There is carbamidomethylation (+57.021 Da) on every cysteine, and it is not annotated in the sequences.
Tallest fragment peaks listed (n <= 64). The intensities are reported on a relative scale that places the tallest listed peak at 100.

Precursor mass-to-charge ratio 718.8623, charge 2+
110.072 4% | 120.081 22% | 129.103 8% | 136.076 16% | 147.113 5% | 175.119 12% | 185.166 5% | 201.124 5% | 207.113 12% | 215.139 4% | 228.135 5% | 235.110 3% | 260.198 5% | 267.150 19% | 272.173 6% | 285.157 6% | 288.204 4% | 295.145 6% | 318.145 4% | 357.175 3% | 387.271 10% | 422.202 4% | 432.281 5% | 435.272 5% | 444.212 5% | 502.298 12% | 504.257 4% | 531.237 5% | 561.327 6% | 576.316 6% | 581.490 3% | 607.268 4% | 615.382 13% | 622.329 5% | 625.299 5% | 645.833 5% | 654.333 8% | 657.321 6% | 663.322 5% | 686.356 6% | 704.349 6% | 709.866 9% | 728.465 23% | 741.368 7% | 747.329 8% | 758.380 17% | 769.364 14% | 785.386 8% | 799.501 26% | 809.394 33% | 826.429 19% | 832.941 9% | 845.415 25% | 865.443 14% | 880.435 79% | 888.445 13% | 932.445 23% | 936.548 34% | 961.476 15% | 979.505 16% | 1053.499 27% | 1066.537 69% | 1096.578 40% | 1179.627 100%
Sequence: EQLSVACVDFLR, 0.90
Formula: C62H101N17O20S
Precursor mass error: -2.0 ppm
Intensity explained: 39%
Bonds covered: 8 of 11
Organism: Toxoplasma gondii
Precursor neutral mass: 1435.710 Da
Residues the ladder does not order: E1-Q2, C7-D9
Fragment assignments:
1179.627: y10
880.435: y7
1066.537: y9
809.394: y6
120.081: immonium F
979.505: y8
175.119: y1
709.866: parent-H2O 2+
645.833: y11-NH3 2+
201.124: int. LS
435.272: y3
288.204: y2
Looks chimeric with: FFEGTAQQM[Oxidation]CHALLDVIR (3+, m/z 718.02): b2 295.145, y3 387.271, y4 502.298, y5 615.382, y6 728.465, y7 799.501

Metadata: Organisms in this study: Homo sapiens and Toxoplasma gondii RH. The study tests whether the transcription factors AP2XII-1 and AP2XI-2 repress merozoite genes in Toxoplasma tachyzoites. Human fibroblasts were infected with an RH strain in which both factors carry auxin-inducible degrons. The cells were treated with indole-3-acetic acid for 24, 32 or 48 h or mock-treated, and whole-proteome changes were measured in three biological replicates per condition. Experimental condition: strain: RH AP2XII-1 mAID / AP2XI-2 mAID; material: infected human foreskin fibroblast cells; genotype: AP2XII-1 and AP2XI-2 conditional double knockdown (auxin-inducible degron); treatment: indole-3-acetic acid (AP2 depletion); time: 48 h; medium: DMEM with 10% fetal bovine serum. Digest: trypsin. Measured on Q Exactive HF.